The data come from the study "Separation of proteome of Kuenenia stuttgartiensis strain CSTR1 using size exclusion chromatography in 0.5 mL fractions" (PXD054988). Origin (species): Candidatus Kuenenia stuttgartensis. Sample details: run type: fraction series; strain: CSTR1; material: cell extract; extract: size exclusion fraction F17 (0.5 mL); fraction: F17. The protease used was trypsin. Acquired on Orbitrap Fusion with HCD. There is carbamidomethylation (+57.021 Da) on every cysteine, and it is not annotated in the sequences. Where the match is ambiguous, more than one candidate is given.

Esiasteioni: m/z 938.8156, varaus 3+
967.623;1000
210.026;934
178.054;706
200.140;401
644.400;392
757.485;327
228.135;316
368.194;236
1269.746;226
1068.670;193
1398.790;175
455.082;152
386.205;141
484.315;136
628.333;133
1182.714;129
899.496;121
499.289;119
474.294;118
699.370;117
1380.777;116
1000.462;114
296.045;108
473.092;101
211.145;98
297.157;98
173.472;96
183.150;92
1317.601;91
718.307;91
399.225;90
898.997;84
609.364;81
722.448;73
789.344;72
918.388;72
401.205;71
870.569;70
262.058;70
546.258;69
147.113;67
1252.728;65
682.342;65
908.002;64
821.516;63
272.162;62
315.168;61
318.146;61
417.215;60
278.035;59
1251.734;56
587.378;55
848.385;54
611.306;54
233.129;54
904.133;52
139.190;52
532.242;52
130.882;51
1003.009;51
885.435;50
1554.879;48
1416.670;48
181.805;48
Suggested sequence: NISALEAGEDPYGVESNTPIIGLDLVK
Assignment confidence: 99%
Runners-up: n/a
Formula: C124H200N30O44; Theoretical neutral mass: 2813.4335 Da; Matched intensity: 67%; Bond coverage: 21 of 26
Annotation:
| m/z | ion |
|---|---|
| 147.113 | y1+ |
| 474.294 | y4+ |
| 587.378 | y5+ |
| 644.400 | y6+ |
| 757.485 | y7+ |
| 870.569 | y8+ |
| 967.623 | y9+ |
| 484.315 | y9++ |
| 1068.670 | y10+ |
| 1182.714 | y11+ |
| 1269.746 | y12+ |
| 1398.790 | y13+ |
| 1554.879 | y15+ |
| 908.002 | y17++ |
| 228.135 | b2+ |
| 315.168 | b3+ |
| 386.205 | b4+ |
| 499.289 | b5+ |
| 628.333 | b6+ |
| 699.370 | b7+ |
| 885.435 | b9+ |
| 1000.462 | b10+ |
| 1317.601 | b13+ |
| 1416.670 | b14+ |
| 1251.734 | y12-H2O+ |
| 1252.728 | y12-NH3+ |
| 1380.777 | y13-H2O+ |
| 898.997 | y17-H2O++ |
| 899.496 | y17-NH3++ |
| 297.157 | b3-H2O+ |
| 368.194 | b4-H2O+ |
| 611.306 | b6-NH3+ |
| 682.342 | b7-NH3+ |
| 200.140 | a2+ |
| 183.150 | int. PI-CO |
| 211.145 | int. PI |
| 272.162 | int. ISA |
| 318.146 | int. PYG |
| 399.225 | int. IGLD |
| 401.205 | int. SALE |
| 417.215 | int. PYGV |
| 546.258 | int. PYGVE |
| 609.364 | int. PIIGLD |